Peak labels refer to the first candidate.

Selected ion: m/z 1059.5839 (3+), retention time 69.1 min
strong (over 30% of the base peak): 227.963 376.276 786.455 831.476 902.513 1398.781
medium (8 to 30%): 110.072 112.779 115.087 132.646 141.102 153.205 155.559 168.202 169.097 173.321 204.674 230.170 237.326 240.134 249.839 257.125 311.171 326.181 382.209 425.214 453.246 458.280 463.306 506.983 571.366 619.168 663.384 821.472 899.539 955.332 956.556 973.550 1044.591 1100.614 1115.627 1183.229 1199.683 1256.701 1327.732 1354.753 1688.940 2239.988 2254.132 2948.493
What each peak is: {"376.276": "y1 +K[TMT6plex]", "463.306": "y2 +S", "663.384": "y4 +AE", "831.476": "y6 +PA", "902.513": "y7 +A", "973.550": "y8 +A", "1044.591": "y9 +A", "1115.627": "y10 +A", "1354.753": "y13 +PAA", "458.280": "b2 +[TMT6plex]-DL", "571.366": "b3 +I", "786.455": "b5 +TN", "899.539": "b6 +I", "956.556": "b7 +G", "1100.614": "b9 +SG", "1199.683": "b10 +V", "1256.701": "b11 +G", "1327.732": "b12 +A", "1398.781": "b13 +A", "141.102": "internal AP-CO", "169.097": "internal AP", "240.134": "internal AAP", "257.125": "internal AGGA", "311.171": "internal AAPA", "382.209": "internal PAAAA", "425.214": "internal PAGGAA", "453.246": "internal PAAAAA", "230.170": "intact tag"}
Putative IDs:
- [TMT6plex]-DLITNIGSGVGAAPAGGAAPAAAAAAPAAESK[TMT6plex], 0.99
Mods: a TMT 6/10/11-plex tag on the N-terminus and a TMT 6/10/11-plex tag on K32 | Error: +1.8 ppm | Intensity explained: 64% | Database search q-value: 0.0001 | Stretches of unproven order: D1-L2, T4-N5, S8-G9, P14-A19, P20-A22, P27-A28, A29-E30

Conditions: The sample analysed here came from Drosophila melanogaster. Sample details: material: embryos; time: 18-24 h after egg laying; extract: anti-HA immunoprecipitation; mixed conditions: BRWD3-HA IP and Oregon-R control IP, 3 replicates each. The digesting enzyme was trypsin. Peptides were fragmented with HCD and the spectra were recorded on Orbitrap Fusion.